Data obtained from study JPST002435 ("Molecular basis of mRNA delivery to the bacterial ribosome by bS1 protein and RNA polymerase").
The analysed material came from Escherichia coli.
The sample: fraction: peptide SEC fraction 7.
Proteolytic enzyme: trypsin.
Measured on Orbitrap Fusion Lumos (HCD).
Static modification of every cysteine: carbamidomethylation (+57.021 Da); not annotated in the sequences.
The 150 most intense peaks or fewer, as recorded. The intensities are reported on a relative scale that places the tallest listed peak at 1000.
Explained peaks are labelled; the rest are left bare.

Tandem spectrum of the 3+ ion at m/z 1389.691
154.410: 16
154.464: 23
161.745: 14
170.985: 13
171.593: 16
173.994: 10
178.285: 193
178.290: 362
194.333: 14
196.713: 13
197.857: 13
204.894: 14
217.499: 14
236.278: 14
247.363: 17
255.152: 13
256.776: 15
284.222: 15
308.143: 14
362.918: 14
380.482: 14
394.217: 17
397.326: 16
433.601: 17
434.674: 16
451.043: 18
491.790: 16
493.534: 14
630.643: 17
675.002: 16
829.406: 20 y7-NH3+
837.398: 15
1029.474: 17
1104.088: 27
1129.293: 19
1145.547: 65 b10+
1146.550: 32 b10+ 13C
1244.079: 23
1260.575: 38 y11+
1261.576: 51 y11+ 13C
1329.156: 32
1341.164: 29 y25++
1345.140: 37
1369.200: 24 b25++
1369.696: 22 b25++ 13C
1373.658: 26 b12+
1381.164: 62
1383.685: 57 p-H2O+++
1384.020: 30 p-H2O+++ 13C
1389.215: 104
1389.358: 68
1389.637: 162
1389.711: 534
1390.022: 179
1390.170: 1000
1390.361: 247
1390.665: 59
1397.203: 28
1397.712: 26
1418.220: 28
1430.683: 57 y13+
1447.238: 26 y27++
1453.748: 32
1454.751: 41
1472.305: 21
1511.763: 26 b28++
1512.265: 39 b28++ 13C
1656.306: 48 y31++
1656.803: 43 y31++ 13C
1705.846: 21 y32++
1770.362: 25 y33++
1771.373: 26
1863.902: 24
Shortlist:
1. ILNTWEVSSDEVLASQ[Deamidated]EVHDISVAIGIDPDSDDLSQLR (70%)
2. none of these (30%)